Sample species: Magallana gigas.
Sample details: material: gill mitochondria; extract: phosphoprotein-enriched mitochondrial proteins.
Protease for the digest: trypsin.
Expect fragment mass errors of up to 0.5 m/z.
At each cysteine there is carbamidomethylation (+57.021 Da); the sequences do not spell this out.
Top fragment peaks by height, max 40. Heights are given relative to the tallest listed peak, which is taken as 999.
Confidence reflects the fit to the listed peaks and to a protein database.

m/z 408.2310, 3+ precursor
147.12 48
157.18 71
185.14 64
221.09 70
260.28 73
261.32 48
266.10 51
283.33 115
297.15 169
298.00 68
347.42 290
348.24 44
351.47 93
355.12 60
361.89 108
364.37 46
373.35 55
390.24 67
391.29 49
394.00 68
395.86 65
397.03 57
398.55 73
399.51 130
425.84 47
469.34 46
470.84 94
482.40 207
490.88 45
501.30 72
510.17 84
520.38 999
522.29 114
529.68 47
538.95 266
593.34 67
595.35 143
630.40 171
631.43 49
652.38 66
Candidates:
1. GHLDVAEQLLK, 99%
Mods: none
Mass error: -0.5 ppm
Share of listed intensity explained: 34%
Backbone bonds with an ion: 6 of 10
Neutral mass: 1221.671 Da
What each peak is:
* 538.95 = b10++
* 482.40 = b9++
* 630.40 = y5
* 297.15 = b6++
* 522.29 = b5
* 361.89 = b7++
* 351.47 = y6++
* 260.28 = y2
* 501.30 = y4
* 593.34 = b6
* 373.35 = y3
* 631.43 = y5 iso1
* 147.12 = y1
* 425.84 = b8++